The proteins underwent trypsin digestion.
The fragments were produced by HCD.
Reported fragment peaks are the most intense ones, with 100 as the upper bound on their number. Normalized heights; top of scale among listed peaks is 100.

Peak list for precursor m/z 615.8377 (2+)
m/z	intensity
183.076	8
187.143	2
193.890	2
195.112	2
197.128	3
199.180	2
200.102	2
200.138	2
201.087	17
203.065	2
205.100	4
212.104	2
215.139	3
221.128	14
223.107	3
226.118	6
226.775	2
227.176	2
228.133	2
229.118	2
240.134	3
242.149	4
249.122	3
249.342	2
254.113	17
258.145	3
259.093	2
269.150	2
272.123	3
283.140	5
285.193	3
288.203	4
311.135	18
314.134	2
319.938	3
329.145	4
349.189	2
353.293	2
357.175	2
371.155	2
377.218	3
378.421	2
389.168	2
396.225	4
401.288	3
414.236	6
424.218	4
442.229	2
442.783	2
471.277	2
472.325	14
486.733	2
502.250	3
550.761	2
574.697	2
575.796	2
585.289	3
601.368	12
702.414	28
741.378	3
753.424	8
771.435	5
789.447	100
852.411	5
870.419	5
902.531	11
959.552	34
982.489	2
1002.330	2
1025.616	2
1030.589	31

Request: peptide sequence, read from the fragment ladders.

Since the precursor at m/z 615.8377 has charge 2+, its neutral mass is 1229.661 Da.

The y ladder begins at 19.018 (water plus a proton) and is read from the C-terminus:
y2 288.203: +269.185 = a gap (could be L/I + R, in either order)
y3 401.288: +113.085 = L/I
y4 472.325: +71.037 = A
y5 601.368: +129.043 = E
y6 702.414: +101.046 = T
y7 789.447: +87.033 = S
y8 902.531: +113.084 = L/I
y9 959.552: +57.021 = G
y10 1030.589: +71.037 = A
Difference between MH+ and the last y ion: 200.08 = a gap (could be A + E, or C + P, in either order)

b ladder, read from the N-terminal end, beginning with a proton (1.007):
b2 201.087: +200.080 = a gap (could be A + E, or C + P, in either order)
b3 272.123: +71.036 = A
b4 329.145: +57.022 = G
b5 442.229: +113.084 = L/I

Sequence with mass gaps: <gap 200.080>AGLSTEAL<gap 269.185>. Read L as L or I.

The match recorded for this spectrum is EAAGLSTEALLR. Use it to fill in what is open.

EA accounts for the 200.080 gap (calc. 200.080).
LR accounts for the 269.185 gap (calc. 269.185).
The whole peptide comes to 1229.662 Da, against 1229.661 measured.

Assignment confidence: 0.99
Annotated peaks: b2-H2O 183.076, LL-CO internal 199.180, AAG internal 200.102, b2 201.087, LL internal 227.176, GLS-H2O internal 240.134, AGL internal 242.149, b3-H2O 254.113, GLS internal 258.145, b3 272.123, y2 288.203, b4-H2O 311.135, b4 329.145, STEA internal 389.168, y3 401.288, a5 414.236, b5-H2O 424.218, b5 442.229, y9-H2O 2+ 471.277, y4 472.325, y5 601.368, y6 702.414, y7-H2O 771.435, y7 789.447, y8 902.531, y9 959.552, y10 1030.589